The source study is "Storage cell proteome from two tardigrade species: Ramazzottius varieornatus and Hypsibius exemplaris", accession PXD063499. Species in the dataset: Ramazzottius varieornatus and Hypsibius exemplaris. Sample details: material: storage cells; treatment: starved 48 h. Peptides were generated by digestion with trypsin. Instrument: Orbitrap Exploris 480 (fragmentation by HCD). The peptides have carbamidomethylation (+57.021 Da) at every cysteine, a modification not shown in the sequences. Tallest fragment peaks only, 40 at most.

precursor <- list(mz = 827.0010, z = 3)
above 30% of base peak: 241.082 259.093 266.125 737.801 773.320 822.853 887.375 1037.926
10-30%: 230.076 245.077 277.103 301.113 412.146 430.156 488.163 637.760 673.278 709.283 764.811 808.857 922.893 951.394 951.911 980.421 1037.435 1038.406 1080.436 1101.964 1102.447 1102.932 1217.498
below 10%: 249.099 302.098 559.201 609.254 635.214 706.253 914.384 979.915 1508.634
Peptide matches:
#1 HQAQEDQENHGAEAVEAGGDEEE	confident
Molecular formula: C97H143N31O46
Calculated monoisotopic mass: 2477.9803 Da
Precursor mass error: +0.3 ppm
Matched intensity: 73%
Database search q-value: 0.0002
Observed mass: 2477.981 Da
Interpreted peaks:
* 230.076 = int(GGD)
* 245.077 = int(ED)
* 249.099 = b2-NH3
* 259.093 = y2-H2O
* 266.125 = b2
* 277.103 = y2
* 301.113 = int(AGGD)
* 302.098 = int(GDE)
* 609.254 = b10^2
* 635.214 = y6
* 637.760 = b11^2
* 673.278 = b12^2
* 706.253 = y7
* 709.283 = b6
* 737.801 = b13^2
* 764.811 = b14-NH3^2
* 773.320 = b14^2
* 822.853 = b15^2
* 887.375 = b16^2
* 914.384 = b17-NH3^2
* 922.893 = b17^2
* 979.915 = b19^2
* 980.421 = b19^2 isotope
* 1037.435 = b20^2
* 1080.436 = b9
* 1217.498 = b10